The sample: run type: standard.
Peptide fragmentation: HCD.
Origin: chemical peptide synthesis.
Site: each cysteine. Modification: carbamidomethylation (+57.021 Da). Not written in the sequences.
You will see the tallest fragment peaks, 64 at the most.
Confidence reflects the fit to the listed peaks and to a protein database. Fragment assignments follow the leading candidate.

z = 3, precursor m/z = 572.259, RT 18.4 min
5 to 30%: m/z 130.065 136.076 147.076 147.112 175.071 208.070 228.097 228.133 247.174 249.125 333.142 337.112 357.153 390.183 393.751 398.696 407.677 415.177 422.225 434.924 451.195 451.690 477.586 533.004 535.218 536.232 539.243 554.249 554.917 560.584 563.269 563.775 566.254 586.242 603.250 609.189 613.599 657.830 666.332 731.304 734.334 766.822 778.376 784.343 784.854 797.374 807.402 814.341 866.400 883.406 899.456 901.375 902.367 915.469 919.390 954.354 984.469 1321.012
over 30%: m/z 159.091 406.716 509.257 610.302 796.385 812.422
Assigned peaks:
mz,ion
147.112,y_1
422.225,y_4
509.257,y_5
610.302,y_6
796.385,y_7
398.696,y_7^2
883.406,y_8
984.469,y_9
415.177,b_3
603.250,b_5
731.304,b_6
919.390,b_8
778.376,y_7-18
390.183,y_7-17^2
866.400,y_8-17
357.153,b_6-18^2
814.341,b_7-18
407.677,b_7-18^2
901.375,b_8-18
902.367,b_8-17
451.195,b_8-18^2
451.690,b_8-17^2
566.254,parent-18^3
147.076,internal SS-28
175.071,internal SS
136.076,immonium Y
159.091,immonium W
What it could be:
  YNHTSQTSWTSSSTK (0.99)
Calculated mass: 1713.7594 Da; Intensity explained: 53%; Bond coverage: 9 of 14; Neutral mass: 1713.755 Da; Order taken from the database: Y1-H3, T4-S5, S12-T14